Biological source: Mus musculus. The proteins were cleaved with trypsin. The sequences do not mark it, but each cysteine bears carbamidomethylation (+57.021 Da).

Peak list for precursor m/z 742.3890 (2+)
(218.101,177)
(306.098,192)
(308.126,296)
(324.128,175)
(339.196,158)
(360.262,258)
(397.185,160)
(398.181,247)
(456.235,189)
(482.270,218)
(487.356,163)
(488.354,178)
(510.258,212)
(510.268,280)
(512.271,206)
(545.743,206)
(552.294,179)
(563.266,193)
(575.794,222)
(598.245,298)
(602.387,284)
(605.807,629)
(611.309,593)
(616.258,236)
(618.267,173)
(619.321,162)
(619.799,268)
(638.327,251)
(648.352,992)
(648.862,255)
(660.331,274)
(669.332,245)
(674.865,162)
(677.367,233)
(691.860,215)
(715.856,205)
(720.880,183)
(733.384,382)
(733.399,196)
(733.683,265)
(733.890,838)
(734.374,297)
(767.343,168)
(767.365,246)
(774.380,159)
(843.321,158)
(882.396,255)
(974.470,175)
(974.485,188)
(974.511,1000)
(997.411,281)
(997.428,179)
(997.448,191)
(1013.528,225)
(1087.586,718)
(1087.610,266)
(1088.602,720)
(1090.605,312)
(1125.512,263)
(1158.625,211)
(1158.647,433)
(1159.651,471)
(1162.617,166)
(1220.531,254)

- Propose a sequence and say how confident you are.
  TSHALQEDDKLVK [high, 99%]

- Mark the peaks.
  487.36 (y_4+), 602.39 (y_5+), 974.51 (y_8+), 1087.61 (y_9+), 1158.65 (y_10+), 648.35 (y_11++), 691.86 (y_12++), 397.19 (b_4+), 510.27 (b_5+), 638.33 (b_6+), 767.37 (b_7+), 882.40 (b_8+), 997.43 (b_9+), 1125.51 (b_10+), 563.27 (b_10++), 619.80 (b_11++), 669.33 (b_12++), 660.33 (b_12-H2O++), 482.27 (a_5+), 733.38 (precursor-H2O++), 733.89 (precursor-NH3++), 1159.65 (y_10+ M+1)

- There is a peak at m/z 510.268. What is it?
  The annotation at m/z 510.268 is b_5+, which stands for the first 5 residues (TSHAL), charge 1+.

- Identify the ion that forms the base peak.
  m/z 974.511: y_8+, the last 8 residues (QEDDKLVK), charge 1+.

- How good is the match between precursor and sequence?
  Computed m/z 742.3912, giving -2.9 ppm error.